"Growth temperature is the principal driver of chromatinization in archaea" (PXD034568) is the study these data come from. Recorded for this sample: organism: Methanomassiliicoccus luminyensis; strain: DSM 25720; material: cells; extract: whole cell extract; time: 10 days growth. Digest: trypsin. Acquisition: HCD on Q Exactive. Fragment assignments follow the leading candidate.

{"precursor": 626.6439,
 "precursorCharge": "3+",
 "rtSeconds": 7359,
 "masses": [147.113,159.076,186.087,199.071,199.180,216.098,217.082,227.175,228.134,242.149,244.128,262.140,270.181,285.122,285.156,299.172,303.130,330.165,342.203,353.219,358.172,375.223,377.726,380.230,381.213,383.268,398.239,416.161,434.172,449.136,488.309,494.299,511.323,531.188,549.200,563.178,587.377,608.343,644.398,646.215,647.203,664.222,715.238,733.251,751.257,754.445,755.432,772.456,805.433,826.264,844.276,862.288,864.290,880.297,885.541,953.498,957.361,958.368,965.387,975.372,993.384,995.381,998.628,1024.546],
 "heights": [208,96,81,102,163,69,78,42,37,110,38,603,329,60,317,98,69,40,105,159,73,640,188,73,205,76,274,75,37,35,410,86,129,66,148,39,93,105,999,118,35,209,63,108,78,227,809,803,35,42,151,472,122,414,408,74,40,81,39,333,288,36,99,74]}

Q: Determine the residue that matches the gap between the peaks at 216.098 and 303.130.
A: The observed gap, 87.032, agrees with the residue mass of serine (S), 87.032.

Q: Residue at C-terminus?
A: That is lysine (K).

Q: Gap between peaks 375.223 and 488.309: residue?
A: Observed 113.086, residue mass 113.084, matched to leucine or isoleucine (L/I).

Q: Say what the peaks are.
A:
y(6) 644.40
y(7)-17 755.43
y(7) 772.46
y(3) 375.22
y(2) 262.14
b(9)-18 862.29
b(9) 880.30
y(4) 488.31
y(8) 885.54
b(10)-18 975.37
GVI internal 270.18
QGV internal 285.16
b(10) 993.38
IQGV internal 398.24
y(7)-18 754.45
b(7) 664.22
y(1) 147.11
y(7)-18(2+) 377.73
LI-28 internal 199.18
b(6) 549.20
b(7)-18 646.22
IQ internal 242.15
b(8)-18 733.25
IID internal 342.20
SE-18 internal 199.07
y(9) 998.63
IQG internal 299.17
b(2) 159.08
y(5) 587.38
QG internal 186.09
b(8) 751.26
SE internal 217.08
GVII internal 383.27
b(5)-18 416.16
b(3) 216.10
b(4) 303.13
b(6)-18 531.19
b(4)-18 285.12
LI internal 227.18
SEL internal 330.17
a(10) 965.39
y(2)-18 244.13
b(5) 434.17
SMDD internal 449.14

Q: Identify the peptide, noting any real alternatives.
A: TGGSMDDSELIQGVIIDK
Reliability: 99%

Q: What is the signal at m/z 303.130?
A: That peak, m/z 303.130, is b(4): the first 4 residues (TGGS), charge 1+.